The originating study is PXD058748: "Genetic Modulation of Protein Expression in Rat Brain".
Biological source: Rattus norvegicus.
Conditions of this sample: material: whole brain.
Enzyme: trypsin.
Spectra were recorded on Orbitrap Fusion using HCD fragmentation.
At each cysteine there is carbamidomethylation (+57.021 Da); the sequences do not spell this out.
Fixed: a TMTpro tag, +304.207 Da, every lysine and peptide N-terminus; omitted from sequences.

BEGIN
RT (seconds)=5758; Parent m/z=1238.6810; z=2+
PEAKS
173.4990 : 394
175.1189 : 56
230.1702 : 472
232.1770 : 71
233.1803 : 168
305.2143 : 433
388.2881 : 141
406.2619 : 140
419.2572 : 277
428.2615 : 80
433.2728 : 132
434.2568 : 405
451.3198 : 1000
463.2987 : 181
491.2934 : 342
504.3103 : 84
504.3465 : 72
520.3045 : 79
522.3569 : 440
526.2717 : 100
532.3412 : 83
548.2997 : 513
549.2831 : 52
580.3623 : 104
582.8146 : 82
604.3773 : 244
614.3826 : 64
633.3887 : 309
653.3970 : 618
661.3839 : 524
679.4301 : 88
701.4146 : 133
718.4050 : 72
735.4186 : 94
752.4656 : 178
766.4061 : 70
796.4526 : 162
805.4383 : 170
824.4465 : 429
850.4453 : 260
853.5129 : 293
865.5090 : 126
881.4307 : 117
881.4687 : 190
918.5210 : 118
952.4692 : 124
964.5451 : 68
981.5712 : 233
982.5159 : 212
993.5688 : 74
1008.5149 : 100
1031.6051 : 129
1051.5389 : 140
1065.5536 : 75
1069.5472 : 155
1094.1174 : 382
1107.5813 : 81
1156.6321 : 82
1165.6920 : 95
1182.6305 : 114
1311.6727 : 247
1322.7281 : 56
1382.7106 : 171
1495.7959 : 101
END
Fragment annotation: y1 +K 451.3198 | y2 +A 522.3569 | y3 +M 653.3970 | y4 +V 752.4656 | y5 +T 853.5129 | y6 +Q 981.5712 | y8 +AI 1165.6920 | b1 +E 434.2568 | b2 +N 548.2997 | b3 +L 661.3839 | b4 +Y 824.4465 | b5 +G 881.4687 | b6 +T 982.5159 | b7 +S 1069.5472 | b8 +L 1182.6305 | b9 +E 1311.6727 | b10 +A 1382.7106 | b11 +I 1495.7959 | y2-H2O 504.3465 | y6-NH3 964.5451 | b7-H2O 1051.5389 | a1 406.2619 | a2 520.3045 | a3 633.3887 | a4 796.4526 | cleaved tag 305.2143
Putative peptide: ENLYGTSLEAIQTVMAK
Probability: 99%
Error: -2.6 ppm; Intensity explained: 57%; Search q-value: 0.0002; Protein: MAGUK p55 subfamily member 3 (Mpp3, O88954); Protein positions: 459-475; Species: Rattus norvegicus; Residues whose order the peaks leave open: none